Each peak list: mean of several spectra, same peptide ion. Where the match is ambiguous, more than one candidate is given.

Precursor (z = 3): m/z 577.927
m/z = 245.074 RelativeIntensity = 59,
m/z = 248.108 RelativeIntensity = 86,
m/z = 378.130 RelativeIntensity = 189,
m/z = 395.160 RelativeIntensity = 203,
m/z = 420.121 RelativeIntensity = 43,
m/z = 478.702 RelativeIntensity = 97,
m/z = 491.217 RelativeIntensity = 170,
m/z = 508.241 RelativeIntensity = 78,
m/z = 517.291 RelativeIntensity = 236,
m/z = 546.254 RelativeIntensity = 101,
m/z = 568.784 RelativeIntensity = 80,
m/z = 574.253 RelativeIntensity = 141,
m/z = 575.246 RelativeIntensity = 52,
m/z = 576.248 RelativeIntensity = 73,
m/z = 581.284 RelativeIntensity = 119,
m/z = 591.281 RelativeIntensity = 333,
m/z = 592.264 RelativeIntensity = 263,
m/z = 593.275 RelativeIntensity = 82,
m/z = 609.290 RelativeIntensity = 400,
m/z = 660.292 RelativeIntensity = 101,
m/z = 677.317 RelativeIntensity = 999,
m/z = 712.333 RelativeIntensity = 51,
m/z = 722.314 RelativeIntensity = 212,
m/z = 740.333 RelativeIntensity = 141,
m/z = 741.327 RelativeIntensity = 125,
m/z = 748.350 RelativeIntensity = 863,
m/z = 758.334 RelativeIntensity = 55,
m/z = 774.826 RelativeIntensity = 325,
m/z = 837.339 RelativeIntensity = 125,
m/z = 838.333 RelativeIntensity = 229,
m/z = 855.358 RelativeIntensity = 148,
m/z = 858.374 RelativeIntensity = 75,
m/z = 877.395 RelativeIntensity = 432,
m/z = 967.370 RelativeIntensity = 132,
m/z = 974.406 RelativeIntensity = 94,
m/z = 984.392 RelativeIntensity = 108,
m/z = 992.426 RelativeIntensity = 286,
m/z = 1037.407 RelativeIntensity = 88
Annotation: internal-DE = 245.074, b_2-H2O = 248.108, b_3-NH3 = 378.130, b_3 = 395.160, b_4-NH3 = 491.217, b_4 = 508.241, y_4 = 517.291, b_5-H2O = 591.281, b_5-NH3 = 592.264, b_5-NH3 13C = 593.275, b_5 = 609.290, y_5-NH3 = 660.292, y_5 = 677.317, a_6 = 712.333, b_6-H2O = 722.314, b_6 = 740.333, b_6 13C = 741.327, y_6 = 748.350, b_7-H2O = 837.339, b_7-NH3 = 838.333, b_7 = 855.358, y_7 = 877.395, b_8-NH3 = 967.370, y_8-H2O = 974.406, b_8 = 984.392, y_8 = 992.426, b_9-H2O = 1037.407
Sequences that fit:
* QHELTMDEAC(cam)EQIK, 50%
* QHEITMDEAC(cam)EQIK, 50%
I/L variants: identical fragment masses.

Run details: Biological source: Zea mays. Fragmentation type: CID.